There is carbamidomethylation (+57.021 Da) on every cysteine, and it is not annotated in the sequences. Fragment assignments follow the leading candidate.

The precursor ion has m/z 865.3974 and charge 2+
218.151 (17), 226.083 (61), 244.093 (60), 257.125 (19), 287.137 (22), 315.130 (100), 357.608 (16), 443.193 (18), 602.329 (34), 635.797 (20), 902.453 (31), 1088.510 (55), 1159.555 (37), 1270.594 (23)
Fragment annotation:
218.151,y2
602.329,y6
902.453,y8
1088.510,y10
1159.555,y11
244.093,b2
315.130,b3
443.193,b4
1270.594,y12-NH3
635.797,y12-NH3^2+
226.083,b2-H2O
287.137,a3
257.125,internal QQ
Top hit: [+42.0106]-SNAQQAGEYHGQAQAK [0.99]
Calculated mass: 1728.7816 Da | Precursor error: -0.8 ppm | Matched intensity: 97% | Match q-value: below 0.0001 | Observed mass: 1728.780 Da

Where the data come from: Sampled organism(s): Solanum lycopersicum. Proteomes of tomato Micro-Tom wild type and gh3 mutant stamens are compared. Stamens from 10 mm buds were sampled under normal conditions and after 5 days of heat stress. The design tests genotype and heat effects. Conditions of this sample: strain: Micro-Tom; material: stamens from 10 mm floral buds. The proteins were cleaved with trypsin. The measurements were made on Q Exactive.